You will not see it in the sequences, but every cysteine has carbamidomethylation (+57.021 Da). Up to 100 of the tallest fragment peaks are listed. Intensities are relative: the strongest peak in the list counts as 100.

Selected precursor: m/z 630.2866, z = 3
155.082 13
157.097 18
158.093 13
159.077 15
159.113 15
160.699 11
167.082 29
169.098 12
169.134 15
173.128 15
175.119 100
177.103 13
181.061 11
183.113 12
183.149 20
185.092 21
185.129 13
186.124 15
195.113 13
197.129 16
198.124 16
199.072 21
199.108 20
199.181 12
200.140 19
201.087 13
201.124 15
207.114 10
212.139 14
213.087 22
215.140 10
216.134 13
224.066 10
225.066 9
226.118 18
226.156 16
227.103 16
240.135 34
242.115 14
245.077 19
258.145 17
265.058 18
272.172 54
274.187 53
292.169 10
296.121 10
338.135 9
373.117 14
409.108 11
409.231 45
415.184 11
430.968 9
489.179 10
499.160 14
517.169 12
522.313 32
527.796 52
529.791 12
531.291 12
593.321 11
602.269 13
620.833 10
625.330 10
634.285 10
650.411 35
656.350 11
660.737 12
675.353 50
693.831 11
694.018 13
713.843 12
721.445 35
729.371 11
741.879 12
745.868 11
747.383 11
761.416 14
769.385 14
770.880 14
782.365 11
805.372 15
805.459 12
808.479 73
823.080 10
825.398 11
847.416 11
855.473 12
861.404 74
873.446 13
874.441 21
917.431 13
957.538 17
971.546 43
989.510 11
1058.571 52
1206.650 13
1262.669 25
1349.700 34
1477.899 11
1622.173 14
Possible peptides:
* PSS(ph)GMSGFSYSAKIHPR 0.70
* PS(ph)SGMSGFSYSAKIHPR 0.25
The peaks do not settle the modification site.
Observed mass: 1887.838 Da
Peak identities (top candidate): [(175.119, "y1"), (272.172, "y2"), (409.231, "y3"), (522.313, "y4"), (650.411, "y5"), (721.445, "y6"), (808.479, "y7"), (971.546, "y8"), (1058.571, "y9"), (529.791, "y9(2+)"), (1262.669, "y11"), (1349.700, "y12"), (675.353, "y12(2+)"), (769.385, "y14(2+)"), (185.092, "b2"), (409.108, "b4"), (158.093, "y1-NH3"), (847.416, "y16-H3PO4(2+)"), (167.082, "b2-H2O"), (157.097, "a2"), (338.135, "internal SYS")]

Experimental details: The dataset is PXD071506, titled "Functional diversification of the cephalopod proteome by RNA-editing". The study covers Homo sapiens and Doryteuthis pealeii. Digestion protease: trypsin. Recorded with HCD fragmentation (instrument: Orbitrap Exploris 480).